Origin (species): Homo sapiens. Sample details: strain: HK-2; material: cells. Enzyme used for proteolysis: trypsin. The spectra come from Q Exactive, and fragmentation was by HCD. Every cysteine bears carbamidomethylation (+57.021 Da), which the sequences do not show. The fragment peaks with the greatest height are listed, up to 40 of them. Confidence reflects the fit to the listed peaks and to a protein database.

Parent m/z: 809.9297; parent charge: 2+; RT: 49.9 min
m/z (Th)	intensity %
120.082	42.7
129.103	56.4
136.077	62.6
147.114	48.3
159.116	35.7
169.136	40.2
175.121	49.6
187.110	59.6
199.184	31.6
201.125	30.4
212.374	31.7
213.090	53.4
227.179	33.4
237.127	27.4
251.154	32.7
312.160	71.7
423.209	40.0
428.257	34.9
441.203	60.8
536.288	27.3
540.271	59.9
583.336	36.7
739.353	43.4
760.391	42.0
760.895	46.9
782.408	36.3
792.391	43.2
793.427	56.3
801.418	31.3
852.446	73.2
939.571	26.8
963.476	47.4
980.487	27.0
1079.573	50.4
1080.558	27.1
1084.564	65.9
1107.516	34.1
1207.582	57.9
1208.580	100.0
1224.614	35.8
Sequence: VPDVEVQGPDWHLK (0.98)
Calculated mass: 1617.8151 Da; Error: +18.4 ppm; Matched intensity: 38%; Cleavages seen: 7 of 13; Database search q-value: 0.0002; Protein match: Neuroblast differentiation-associated protein AHNAK (AHNAK, Q09666); Taxon: Homo sapiens; Cleavage: one end was not made by the enzyme
Peaks accounted for:
129.103: y1-H2O
147.114: y1
169.136: a2
312.160: b3
441.203: int(PDVE)
540.271: b5
583.336: y4
760.391: y13++
760.895: y13++ M+1
801.418: precursor-NH3++
852.446: y7
963.476: y8-NH3
980.487: y8
1079.573: y9